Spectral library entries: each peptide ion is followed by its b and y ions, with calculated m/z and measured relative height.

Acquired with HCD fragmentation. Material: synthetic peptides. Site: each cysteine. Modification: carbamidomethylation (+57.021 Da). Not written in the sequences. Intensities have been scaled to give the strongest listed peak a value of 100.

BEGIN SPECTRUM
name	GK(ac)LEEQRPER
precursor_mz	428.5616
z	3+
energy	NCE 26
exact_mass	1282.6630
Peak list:
m=175.119;h=2.0[y1] m=228.134;h=12.0[b2] m=341.218;h=2.0[b3] m=343.191;h=6.0[y5++] m=401.214;h=2.0[y3]
m=407.712;h=5.0[y6++] m=472.233;h=24.0[y7++] m=528.775;h=100.0[y8++]
END SPECTRUM

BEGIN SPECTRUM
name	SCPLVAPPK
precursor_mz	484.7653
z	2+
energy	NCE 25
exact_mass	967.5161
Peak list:
m=244.166;h=1.0[y2] m=248.070;h=46.0[b2] m=341.218;h=19.0[y3] m=361.234;h=40.0[y7++] m=412.255;h=7.0[y4]
m=441.249;h=3.0[y8++] m=458.207;h=2.0[b4] m=511.324;h=5.0[y5] m=557.275;h=1.0[b5] m=624.408;h=2.0[y6]
m=628.312;h=1.0[b6] m=721.461;h=100.0[y7]
END SPECTRUM

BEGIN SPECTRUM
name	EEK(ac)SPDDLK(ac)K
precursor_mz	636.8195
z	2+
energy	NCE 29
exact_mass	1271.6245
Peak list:
m=147.113;h=10.0[y1] m=259.092;h=3.0[b2] m=317.218;h=16.0[y2] m=379.208;h=7.0[y6++] m=422.724;h=3.0[y7++]
m=429.198;h=11.0[b3] m=430.302;h=8.0[y3] m=507.777;h=11.0[y8++] m=516.230;h=2.0[b4] m=545.329;h=9.0[y4]
m=660.356;h=6.0[y5] m=757.409;h=100.0[y6] m=844.441;h=64.0[y7] m=1014.547;h=12.0[y8]
END SPECTRUM

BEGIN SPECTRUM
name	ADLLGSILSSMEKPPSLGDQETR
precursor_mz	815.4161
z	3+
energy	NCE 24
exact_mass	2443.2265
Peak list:
m=175.119;h=1.0[y1] m=187.071;h=3.0[b2] m=267.138;h=1.0[y4++] m=276.167;h=2.0[y2] m=300.155;h=38.0[b3]
m=413.239;h=11.0[b4] m=470.261;h=4.0[b5] m=533.268;h=4.0[y4] m=550.273;h=25.0[y10++] m=557.293;h=5.0[b6]
m=614.320;h=7.0[y11++] m=670.377;h=7.0[b7] m=678.841;h=7.0[y12++] m=705.316;h=5.0[y6] m=744.362;h=8.0[y13++]
m=783.461;h=3.0[b8] m=787.878;h=16.0[y14++] m=818.400;h=2.0[y7] m=831.394;h=43.0[y15++] m=870.493;h=2.0[b9]
m=887.936;h=56.0[y16++] m=944.478;h=16.0[y17++] m=987.994;h=18.0[y18++] m=1002.485;h=4.0[y9] m=1016.504;h=100.0[y19++]
m=1073.046;h=22.0[y20++] m=1099.538;h=18.0[y10] m=1129.589;h=5.0[y21++] m=1217.608;h=1.0[b12] m=1227.633;h=1.0[y11]
m=1345.703;h=2.0[b13]
END SPECTRUM

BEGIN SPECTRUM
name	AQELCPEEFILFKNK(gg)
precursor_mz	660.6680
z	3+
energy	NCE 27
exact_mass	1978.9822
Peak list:
m=131.081;h=3.0[y1++] m=200.103;h=56.0[b2] m=261.156;h=25.0[y1] m=329.146;h=29.0[b3] m=375.199;h=21.0[y2]
m=438.769;h=5.0[y6++] m=442.230;h=19.0[b4] m=503.294;h=40.0[y3] m=602.260;h=22.0[b5] m=650.362;h=100.0[y4]
m=689.872;h=49.0[y10++] m=763.446;h=96.0[y5] m=769.887;h=39.0[y11++] m=826.429;h=14.0[y12++] m=876.530;h=34.0[y6]
m=890.951;h=30.0[y13++] m=957.398;h=29.0[b8] m=1023.599;h=16.0[y7] m=1104.467;h=35.0[b9] m=1152.641;h=7.0[y8]
m=1217.551;h=12.0[b10] m=1378.737;h=22.0[y10]
END SPECTRUM

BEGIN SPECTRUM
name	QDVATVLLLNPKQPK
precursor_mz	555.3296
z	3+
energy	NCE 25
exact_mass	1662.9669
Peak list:
m=244.093;h=15.0[b2] m=244.166;h=13.0[y2] m=299.190;h=2.0[y5++] m=343.161;h=10.0[b3] m=356.211;h=7.0[y6++]
m=372.224;h=3.0[y3] m=412.753;h=5.0[y7++] m=469.295;h=22.0[y8++] m=525.837;h=50.0[y9++] m=575.371;h=54.0[y10++]
m=597.372;h=20.0[y5] m=625.895;h=100.0[y11++] m=661.414;h=98.0[y12++] m=710.948;h=33.0[y13++] m=727.398;h=14.0[b7]
m=768.461;h=13.0[y14++] m=824.499;h=22.0[y7] m=937.583;h=8.0[y8] m=1050.667;h=5.0[y9]
END SPECTRUM

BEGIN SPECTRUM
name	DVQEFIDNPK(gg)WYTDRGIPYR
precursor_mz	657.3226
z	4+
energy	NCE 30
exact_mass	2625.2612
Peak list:
m=175.119;h=10.0[y1] m=215.103;h=41.0[b2] m=343.161;h=21.0[b3] m=381.224;h=10.0[y6++] m=435.235;h=7.0[y3]
m=438.738;h=4.0[y7++] m=472.204;h=10.0[b4] m=489.262;h=14.0[y8++] m=555.955;h=100.0[y12+++] m=570.793;h=41.0[y9++]
m=593.969;h=12.0[y13+++] m=605.341;h=4.0[y5] m=619.272;h=5.0[b5] m=632.311;h=9.0[y14+++] m=663.833;h=99.0[y10++]
m=670.006;h=8.0[y15+++] m=719.029;h=12.0[y16+++] m=732.356;h=2.0[b6] m=761.442;h=12.0[y6] m=762.043;h=4.0[y17+++]
m=784.902;h=16.0[y11++] m=833.428;h=100.0[y12++] m=890.450;h=49.0[y13++] m=947.963;h=78.0[y14++] m=1004.505;h=25.0[y15++]
m=1078.040;h=18.0[y16++] m=1142.561;h=3.0[y17++]
END SPECTRUM